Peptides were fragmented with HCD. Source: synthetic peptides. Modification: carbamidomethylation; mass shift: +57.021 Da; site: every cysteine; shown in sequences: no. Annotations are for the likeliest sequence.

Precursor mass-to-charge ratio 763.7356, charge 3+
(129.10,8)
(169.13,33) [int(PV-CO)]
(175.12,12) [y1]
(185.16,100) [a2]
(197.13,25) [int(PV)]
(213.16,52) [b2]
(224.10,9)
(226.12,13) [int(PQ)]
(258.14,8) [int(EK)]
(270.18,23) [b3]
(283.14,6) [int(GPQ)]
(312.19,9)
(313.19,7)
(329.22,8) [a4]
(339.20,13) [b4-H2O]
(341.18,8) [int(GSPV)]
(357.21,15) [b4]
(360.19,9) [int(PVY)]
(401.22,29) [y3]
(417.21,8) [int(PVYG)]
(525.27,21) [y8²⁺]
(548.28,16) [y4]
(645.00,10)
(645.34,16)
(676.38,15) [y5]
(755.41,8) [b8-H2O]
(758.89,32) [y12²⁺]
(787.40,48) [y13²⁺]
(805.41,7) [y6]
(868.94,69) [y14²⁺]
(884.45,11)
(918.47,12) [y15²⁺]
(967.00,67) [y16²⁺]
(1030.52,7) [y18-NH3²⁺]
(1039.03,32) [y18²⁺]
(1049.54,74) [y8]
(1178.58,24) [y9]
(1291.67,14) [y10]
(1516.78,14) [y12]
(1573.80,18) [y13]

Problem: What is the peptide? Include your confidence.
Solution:
1) VLGSPVYGPQLEPFEKFPER [firm, 99%]

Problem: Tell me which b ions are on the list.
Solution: b2, b3 and b4.

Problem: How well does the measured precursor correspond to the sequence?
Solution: Using the theoretical m/z of 763.7353, one obtains an error of +0.4 ppm.